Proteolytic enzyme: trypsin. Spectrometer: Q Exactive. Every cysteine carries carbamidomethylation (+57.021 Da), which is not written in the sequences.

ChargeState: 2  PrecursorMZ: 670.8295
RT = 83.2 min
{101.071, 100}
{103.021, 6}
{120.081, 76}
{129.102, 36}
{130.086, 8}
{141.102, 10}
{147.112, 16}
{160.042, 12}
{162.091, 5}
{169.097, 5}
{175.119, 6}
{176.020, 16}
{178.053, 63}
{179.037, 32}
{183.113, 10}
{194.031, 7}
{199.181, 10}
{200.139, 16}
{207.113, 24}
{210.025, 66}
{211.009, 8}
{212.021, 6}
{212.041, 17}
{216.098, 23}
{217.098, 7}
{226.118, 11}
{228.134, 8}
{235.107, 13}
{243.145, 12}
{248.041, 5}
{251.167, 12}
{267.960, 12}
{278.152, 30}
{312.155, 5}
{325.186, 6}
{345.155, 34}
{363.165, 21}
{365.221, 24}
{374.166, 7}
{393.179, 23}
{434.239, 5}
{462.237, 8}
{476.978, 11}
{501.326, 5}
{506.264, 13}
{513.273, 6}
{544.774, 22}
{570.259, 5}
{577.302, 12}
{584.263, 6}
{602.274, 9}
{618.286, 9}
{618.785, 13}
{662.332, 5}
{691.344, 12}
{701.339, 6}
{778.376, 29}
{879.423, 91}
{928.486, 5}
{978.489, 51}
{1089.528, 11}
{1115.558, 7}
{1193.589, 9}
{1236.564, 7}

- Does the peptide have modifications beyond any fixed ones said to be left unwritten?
  No reportable modification.

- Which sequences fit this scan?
  FSQVTSNALDMK, probability 0.99

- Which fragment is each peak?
  m/z 101.071: Imm-Q
m/z 879.423: y8
m/z 120.081: Imm-F
m/z 978.489: y9
m/z 129.102: y1-H2O
m/z 345.155: b3-H2O
m/z 278.152: y2
m/z 778.376: y7
m/z 207.113: a2
m/z 393.179: y3
m/z 216.098: internal-SQ
m/z 544.774: y10-H2O++
m/z 363.165: b3
m/z 147.112: y1
m/z 200.139: internal-QV-CO
m/z 235.107: b2
m/z 506.264: y4
m/z 577.302: y5
m/z 691.344: y6
m/z 1089.528: y10-NH3
m/z 1193.589: y11
m/z 130.086: y1-NH3
m/z 228.134: internal-QV
m/z 462.237: b4
m/z 217.098: b2-H2O
m/z 374.166: internal-TSNA
m/z 434.239: a4

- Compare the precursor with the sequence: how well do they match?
  theoretical_mz=670.8294; error=+0.2 ppm.

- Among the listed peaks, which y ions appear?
  y1, y2, y3, y4, y5, y6, y7, y8, y9 and y11.

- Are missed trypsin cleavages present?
  None.